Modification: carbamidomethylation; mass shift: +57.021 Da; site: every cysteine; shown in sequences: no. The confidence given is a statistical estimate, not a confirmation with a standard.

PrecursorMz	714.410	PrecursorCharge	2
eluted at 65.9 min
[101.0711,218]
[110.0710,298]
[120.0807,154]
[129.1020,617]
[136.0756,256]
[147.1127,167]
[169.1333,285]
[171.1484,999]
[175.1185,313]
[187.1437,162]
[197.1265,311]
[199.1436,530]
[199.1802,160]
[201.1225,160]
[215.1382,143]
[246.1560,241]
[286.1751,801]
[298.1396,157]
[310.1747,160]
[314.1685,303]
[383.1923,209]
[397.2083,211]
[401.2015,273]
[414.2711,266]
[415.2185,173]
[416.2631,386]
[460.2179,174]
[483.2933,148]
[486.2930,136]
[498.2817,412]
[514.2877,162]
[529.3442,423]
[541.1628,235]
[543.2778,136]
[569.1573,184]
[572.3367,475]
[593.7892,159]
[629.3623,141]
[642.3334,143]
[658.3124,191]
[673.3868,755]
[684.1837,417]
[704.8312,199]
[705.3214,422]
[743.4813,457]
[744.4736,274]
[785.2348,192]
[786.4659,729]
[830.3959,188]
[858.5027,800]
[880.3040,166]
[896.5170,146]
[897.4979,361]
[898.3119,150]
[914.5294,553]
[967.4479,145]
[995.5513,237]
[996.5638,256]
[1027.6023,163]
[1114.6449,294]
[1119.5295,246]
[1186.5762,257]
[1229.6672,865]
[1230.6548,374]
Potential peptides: {"VVDSLQLTGTKPVA": "99%"}
Calculated mass: 1426.8031 Da
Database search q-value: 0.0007
Order not fixed by the main ion series: G9-T10, P12-A14
Interpreted peaks: 101.0711: immonium Q, 169.1333: internal PV-CO, 171.1484: a2, 187.1437: internal LT-CO, 197.1265: internal PV, 199.1436: b2, 201.1225: internal SL, 215.1382: internal LT, 286.1751: y3, 314.1685: b3, 383.1923: b4-H2O, 401.2015: b4, 414.2711: y4, 415.2185: internal VDSL, 486.2930: a5, 514.2877: b5, 572.3367: y6, 642.3334: b6, 673.3868: y7, 786.4659: y8, 896.5170: y9-H2O, 897.4979: y9-NH3, 914.5294: y9, 1027.6023: y10, 1114.6449: y11, 1229.6672: y12

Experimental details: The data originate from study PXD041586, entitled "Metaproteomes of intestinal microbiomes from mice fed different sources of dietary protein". The sample: strain: C57BL/6J; material: feces; treatment: 20% casein protein diet. Proteolytic enzyme: trypsin. Mass spectrometer: Q Exactive HF. Fragmentation method: HCD.